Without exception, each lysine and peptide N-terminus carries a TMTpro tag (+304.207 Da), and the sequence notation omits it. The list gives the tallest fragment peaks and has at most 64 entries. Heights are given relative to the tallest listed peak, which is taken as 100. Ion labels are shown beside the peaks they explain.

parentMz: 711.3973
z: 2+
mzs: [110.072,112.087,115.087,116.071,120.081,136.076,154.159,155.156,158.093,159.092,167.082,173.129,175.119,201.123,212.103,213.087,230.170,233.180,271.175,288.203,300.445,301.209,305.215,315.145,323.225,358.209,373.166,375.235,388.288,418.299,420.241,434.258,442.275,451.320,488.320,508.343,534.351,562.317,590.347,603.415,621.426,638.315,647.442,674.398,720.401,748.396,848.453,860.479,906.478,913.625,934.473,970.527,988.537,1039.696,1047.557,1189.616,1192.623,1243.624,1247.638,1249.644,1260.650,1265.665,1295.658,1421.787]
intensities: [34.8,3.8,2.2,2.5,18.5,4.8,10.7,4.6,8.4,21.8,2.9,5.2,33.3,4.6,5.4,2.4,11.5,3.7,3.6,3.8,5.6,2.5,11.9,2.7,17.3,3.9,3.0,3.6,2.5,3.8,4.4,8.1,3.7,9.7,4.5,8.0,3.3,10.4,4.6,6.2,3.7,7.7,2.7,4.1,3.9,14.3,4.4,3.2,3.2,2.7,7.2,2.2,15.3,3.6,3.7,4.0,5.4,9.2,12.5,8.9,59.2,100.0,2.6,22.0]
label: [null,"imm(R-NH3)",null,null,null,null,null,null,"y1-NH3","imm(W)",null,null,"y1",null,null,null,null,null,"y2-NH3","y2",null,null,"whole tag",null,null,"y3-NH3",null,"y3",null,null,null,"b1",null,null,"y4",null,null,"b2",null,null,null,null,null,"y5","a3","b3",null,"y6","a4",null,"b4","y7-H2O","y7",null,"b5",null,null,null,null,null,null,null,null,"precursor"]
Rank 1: EQWWLSLR, almost certain, 99%
Mods: only the fixed ones
Chemical formula: C61[13C]7H101N15[15N]2O16
Mass error: +0.9 ppm
Intensity explained: 32%
Cleavages seen: 7 of 7
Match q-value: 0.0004
Protein: ATP-dependent 6-phosphofructokinase, liver type (PFKL, P17858)
Location: 738-745
Taxon: Homo sapiens
Order taken from the database: none

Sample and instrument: Taxon: Homo sapiens. The study seeks molecular signatures of myocardial recovery (reverse remodeling) after left ventricular assist device support in heart failure. Paired pre- and post-LVAD myocardial samples from responders and non-responders, plus non-failing control hearts, were profiled by RNA-seq and TMT proteomics and phosphoproteomics, with follow-up in rodent cardiomyocytes and engineered heart tissues. The digesting enzyme was trypsin. MS used: Q Exactive HF-X. Note that fragments of known charge are reported as if singly charged.